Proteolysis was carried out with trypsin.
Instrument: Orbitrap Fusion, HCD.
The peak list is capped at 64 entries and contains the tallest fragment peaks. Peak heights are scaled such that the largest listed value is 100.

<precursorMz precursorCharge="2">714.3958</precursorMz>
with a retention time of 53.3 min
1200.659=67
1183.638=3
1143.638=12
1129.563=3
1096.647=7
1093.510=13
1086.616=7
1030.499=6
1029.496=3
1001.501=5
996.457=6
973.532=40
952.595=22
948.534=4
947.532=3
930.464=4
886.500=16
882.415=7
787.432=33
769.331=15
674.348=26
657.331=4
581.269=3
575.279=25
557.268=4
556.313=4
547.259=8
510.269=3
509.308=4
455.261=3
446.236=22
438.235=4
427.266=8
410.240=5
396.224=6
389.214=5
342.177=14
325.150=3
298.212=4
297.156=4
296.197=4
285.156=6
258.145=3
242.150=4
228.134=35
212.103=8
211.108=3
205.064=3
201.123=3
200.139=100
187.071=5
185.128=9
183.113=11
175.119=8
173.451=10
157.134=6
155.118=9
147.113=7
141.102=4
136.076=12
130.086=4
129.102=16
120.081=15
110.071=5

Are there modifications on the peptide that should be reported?
Negative.

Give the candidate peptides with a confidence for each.
NIGGLSVLVEGNQK (prob. 99%)

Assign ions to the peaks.
129.102  y(1)-H2O
130.086  y(1)-NH3
147.113  y(1)
183.113  internal LS-H2O
187.071  internal EG
200.139  a(2)
201.123  internal LS
211.108  b(2)-NH3
228.134  b(2)
258.145  y(2)-NH3
285.156  b(3)
325.150  b(4)-NH3
342.177  b(4)
389.214  y(3)
427.266  a(5)
438.235  b(5)-NH3
446.236  y(4)
455.261  b(5)
557.268  y(5)-H2O
575.279  y(5)
674.348  y(6)
787.432  y(7)
886.500  y(8)
973.532  y(9)
1086.616  y(10)
1143.638  y(11)
1183.638  y(12)-NH3
1200.659  y(12)

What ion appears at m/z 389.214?
That peak, m/z 389.214, is y(3): the last 3 residues (NQK), charge 1+.

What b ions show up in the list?
b2, b3, b4 and b5.